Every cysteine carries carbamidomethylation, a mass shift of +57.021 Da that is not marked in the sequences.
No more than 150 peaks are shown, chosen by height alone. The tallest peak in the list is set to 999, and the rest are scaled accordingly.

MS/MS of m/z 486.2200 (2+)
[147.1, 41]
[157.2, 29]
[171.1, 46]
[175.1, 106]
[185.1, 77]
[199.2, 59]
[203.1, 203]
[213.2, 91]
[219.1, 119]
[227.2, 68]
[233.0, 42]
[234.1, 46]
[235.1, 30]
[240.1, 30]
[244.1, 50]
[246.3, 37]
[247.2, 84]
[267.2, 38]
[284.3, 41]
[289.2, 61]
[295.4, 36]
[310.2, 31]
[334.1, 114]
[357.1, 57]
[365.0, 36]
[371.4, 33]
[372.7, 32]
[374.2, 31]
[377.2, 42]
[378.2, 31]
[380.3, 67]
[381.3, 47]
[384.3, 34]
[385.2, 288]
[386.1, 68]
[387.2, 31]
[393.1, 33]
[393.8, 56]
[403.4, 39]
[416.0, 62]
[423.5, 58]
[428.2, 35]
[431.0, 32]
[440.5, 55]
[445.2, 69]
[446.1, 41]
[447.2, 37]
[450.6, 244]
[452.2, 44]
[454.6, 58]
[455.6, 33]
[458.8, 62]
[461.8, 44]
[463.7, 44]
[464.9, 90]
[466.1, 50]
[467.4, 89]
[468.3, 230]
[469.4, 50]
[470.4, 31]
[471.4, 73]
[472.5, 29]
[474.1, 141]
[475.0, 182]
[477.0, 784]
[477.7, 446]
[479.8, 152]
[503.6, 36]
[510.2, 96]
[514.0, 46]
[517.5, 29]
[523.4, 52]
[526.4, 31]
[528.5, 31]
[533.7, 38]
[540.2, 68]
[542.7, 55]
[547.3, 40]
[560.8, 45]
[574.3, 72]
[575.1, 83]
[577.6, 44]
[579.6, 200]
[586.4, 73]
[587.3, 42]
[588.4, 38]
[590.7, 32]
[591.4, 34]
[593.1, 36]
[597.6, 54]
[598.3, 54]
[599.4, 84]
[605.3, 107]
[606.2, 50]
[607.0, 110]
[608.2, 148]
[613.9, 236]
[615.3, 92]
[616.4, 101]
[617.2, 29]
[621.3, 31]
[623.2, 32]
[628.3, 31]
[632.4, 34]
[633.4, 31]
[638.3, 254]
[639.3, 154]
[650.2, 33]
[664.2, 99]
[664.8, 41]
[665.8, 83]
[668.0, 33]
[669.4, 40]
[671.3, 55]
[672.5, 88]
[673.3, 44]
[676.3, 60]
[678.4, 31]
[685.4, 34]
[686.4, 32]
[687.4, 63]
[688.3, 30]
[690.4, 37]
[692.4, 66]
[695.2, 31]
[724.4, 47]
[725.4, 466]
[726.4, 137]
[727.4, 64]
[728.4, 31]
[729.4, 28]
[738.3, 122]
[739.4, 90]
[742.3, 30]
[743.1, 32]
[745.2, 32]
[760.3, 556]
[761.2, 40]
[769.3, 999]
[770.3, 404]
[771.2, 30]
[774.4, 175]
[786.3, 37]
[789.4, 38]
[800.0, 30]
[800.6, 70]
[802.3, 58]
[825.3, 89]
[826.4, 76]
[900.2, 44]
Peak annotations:
  147.1 y1 +K
  234.1 y2 +S
  510.2 y4 +EF
  638.3 y5 +Q
  769.3 y6 +M
  385.2 y6++
  203.1 b2 +AM
  334.1 b3 +M
  738.3 b6 +QEF
  825.3 b7 +S
  185.1 b2-H2O
  175.1 a2
  477.0 precursor-H2O++
  770.3 y6 iso1
Peptide matches:
1) AMMQEFSK: 99%
Modifications: none; Chemical formula: C41H66N10O13S2; Precursor error: +0.2 ppm; Share of listed intensity explained: 28%; Bond coverage: 5 of 7; Species: Ceratopteris richardii

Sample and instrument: Species of origin: Ceratopteris richardii. Sample conditions: run type: fraction series; material: frond extract; extract: native extract, size exclusion chromatography. The protease used was trypsin. Instrument | Orbitrap Fusion. Fragments were measured at unit resolution, so match them within 0.5 m/z.